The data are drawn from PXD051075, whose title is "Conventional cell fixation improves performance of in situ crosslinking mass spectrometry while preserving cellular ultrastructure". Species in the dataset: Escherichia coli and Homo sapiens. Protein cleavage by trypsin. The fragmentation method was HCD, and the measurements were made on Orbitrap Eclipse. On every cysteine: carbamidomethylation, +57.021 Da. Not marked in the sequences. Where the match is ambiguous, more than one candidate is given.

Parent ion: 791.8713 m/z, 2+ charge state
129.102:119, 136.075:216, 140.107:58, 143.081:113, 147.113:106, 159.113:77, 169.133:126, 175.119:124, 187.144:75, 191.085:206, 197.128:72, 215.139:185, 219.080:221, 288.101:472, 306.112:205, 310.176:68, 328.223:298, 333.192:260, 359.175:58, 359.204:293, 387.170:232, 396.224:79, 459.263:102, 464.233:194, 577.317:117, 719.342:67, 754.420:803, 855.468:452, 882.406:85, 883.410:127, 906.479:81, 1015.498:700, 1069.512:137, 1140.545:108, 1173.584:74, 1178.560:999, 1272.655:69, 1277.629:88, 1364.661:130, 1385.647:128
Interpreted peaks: 136.08 immonium Y, 175.12 y1, 191.09 a2, 219.08 b2, 288.10 b3-H2O, 306.11 b3, 359.20 y3, 387.17 b4-H2O, 396.22 int. PNK(prop), 754.42 y6, 855.47 y7, 1015.50 y8, 1178.56 y9, 1277.63 y10, 1364.66 y11
Assignment: SMSVYCTPNK(prop)PSR, good
Modified residues: propionylation on K10; Precursor error: +0.1 ppm; Share of listed intensity explained: 64%; Bond coverage: 8 of 12; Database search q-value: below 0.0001; Species: Homo sapiens